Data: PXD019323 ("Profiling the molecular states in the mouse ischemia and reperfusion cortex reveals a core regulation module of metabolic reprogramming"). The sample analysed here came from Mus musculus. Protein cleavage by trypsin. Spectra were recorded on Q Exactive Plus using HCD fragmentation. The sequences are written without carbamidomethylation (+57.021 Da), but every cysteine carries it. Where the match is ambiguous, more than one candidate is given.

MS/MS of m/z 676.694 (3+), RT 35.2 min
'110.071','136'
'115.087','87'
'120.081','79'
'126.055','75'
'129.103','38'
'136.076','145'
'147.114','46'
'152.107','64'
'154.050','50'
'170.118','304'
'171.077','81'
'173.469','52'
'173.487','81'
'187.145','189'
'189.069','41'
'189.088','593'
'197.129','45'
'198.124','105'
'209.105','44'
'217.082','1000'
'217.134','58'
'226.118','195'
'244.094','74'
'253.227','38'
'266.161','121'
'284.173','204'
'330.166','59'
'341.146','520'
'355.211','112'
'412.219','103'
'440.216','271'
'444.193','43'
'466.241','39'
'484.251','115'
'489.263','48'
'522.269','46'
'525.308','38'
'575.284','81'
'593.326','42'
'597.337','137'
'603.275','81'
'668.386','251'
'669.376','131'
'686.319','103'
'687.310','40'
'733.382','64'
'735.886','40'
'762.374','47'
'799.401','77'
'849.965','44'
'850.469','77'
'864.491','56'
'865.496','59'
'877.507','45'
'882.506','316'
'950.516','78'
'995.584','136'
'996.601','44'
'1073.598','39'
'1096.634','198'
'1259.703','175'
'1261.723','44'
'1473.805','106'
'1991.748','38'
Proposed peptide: SELPQDVYTIK[+86.0368]ALEAHK
Posterior probability: 90%
Alternative assignments: n/a
Theoretical neutral mass: 2027.0575 Da | Intensity explained: 69% | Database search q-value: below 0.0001 | Protein: Serine/threonine-protein phosphatase 2A 56 kDa regulatory subunit (Ppp2r5d, Q7TNL5) | Protein's organism: Mus musculus | Observed mass: 2027.060 Da | Residues whose order the peaks leave open: S1-E2, P4-Q5, D6-V7
Annotation: b2 at 217.08, a2 at 189.09, internal-PQD at 341.15, y7 at 882.51, internal-PQDV at 440.22, y6 at 668.39, y2 at 284.17, y9 at 1096.63, internal-PQ at 226.12, y10 at 1259.70, immonium Y at 136.08, y5 at 597.34, immonium H at 110.07, y8 at 995.58, y2-18 at 266.16, y4 at 484.25, y3 at 355.21, y12 at 1473.81, internal-PQ-28 at 198.12, internal-PQDVY at 603.28, y14^2 isotope at 850.47, internal-QD at 244.09, b3 at 330.17, y7-18 isotope at 865.50, y7-18 at 864.49, y1 at 147.11, internal-AH at 209.11, y14^2 at 849.97, y4-18 at 466.24, y1-18 at 129.10